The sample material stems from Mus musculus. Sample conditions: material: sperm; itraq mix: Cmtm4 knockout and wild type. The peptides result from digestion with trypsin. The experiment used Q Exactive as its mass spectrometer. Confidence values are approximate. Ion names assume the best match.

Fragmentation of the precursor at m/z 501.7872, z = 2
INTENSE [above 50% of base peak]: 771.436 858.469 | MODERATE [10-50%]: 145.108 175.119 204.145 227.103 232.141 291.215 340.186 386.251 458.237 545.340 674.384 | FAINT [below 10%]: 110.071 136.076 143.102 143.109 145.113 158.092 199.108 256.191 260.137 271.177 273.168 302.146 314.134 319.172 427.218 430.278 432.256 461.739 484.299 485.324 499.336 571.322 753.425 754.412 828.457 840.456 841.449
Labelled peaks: 145.108 [whole tag] | 158.092 [y1-NH3] | 175.119 [y1] | 199.108 [int. PE-CO] | 204.145 [a1] | 227.103 [int. PE] | 232.141 [b1] | 302.146 [y3-NH3] | 319.172 [y3] | 340.186 [int. PEI] | 432.256 [y4] | 458.237 [b3] | 545.340 [y5] | 571.322 [b4] | 674.384 [y6] | 753.425 [b6-H2O] | 754.412 [y7-NH3] | 771.436 [b6] | 828.457 [b7]
First choice: [iTRAQ4plex]-SPEIISGR [very high, 99%]
Mods: an iTRAQ 4-plex tag on the N-terminus
Elemental formula: C40[13C]3H75N12[15N]O14
Calculated mass: 1001.5627 Da
Explained intensity: 62%
Backbone bonds with an ion: 7 of 7
Protein match: Mitochondrial pyruvate carrier 1 (Mpc1, P63030)
Protein's organism: Mus musculus
Precursor neutral mass: 1001.560 Da
Order taken from the database: none